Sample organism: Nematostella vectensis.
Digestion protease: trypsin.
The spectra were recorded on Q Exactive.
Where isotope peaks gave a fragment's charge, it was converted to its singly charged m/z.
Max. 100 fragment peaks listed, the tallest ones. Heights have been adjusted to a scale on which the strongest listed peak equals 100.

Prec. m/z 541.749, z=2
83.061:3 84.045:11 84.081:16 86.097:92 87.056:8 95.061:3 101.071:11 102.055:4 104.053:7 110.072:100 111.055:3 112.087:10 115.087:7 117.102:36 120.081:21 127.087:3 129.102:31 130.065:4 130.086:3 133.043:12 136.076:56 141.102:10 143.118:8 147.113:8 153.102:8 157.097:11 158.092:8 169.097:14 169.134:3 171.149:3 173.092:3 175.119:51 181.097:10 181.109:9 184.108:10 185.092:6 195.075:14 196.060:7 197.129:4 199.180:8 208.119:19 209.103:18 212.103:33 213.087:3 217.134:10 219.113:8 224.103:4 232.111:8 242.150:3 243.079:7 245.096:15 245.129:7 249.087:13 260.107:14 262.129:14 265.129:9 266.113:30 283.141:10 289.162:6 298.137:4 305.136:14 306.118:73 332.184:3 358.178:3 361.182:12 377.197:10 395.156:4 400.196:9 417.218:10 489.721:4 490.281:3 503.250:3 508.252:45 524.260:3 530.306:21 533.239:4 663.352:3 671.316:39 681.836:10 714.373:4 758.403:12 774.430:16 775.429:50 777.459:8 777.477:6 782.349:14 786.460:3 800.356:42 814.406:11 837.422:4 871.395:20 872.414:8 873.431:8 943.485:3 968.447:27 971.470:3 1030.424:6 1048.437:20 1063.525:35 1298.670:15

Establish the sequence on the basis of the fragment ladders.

Precursor neutral mass is 1081.483 Da (m/z 541.749, charge state 2+).

y series, C-terminal end first, starting from the mass of water plus a proton (19.018):
y1 175.119: +156.101 = R
y? 361.182: +186.063 = perhaps W, or A + D, or E + G (order unknown)
y? 508.252: +147.070 = F
y? 671.316: +163.064 = Y
y? 800.356: +129.040 = E
y? 871.395: +71.039 = A
y? 968.447: +97.052 = P
Final y -> MH+: 114.04 = N

b series read N-terminus first; origin at a proton (1.007):
b2 212.103: +211.096 = perhaps N + P (order unknown)
b3 283.141: +71.038 = A

Combined: NPAEYF[186.063 Da]R. These steps give only the mass of each gap.

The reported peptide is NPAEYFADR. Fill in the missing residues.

AD weighs 186.064, for the gap of 186.063.
Peptide mass: 1081.483 Da (calculated).

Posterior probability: 99%
Assigned peaks: immonium E-H2O (84.045) | a1+ (87.056) | immonium E (102.055) | immonium R-NH3 (112.087) | immonium F (120.081) | immonium Y (136.076) | y1-NH3+ (158.092) | y1+ (175.119) | a2+ (184.108) | b2-NH3+ (195.075) | b2+ (212.103) | b3-H2O+ (265.129) | b3-NH3+ (266.113) | b3+ (283.141) | int(PAE) (298.137) | y3+ (361.182) | b4-NH3+ (395.156) | y4+ (508.252) | precursor-NH3++ (533.239) | y5+ (671.316) | y6-H2O+ (782.349) | y6+ (800.356) | y7+ (871.395) | y8+ (968.447)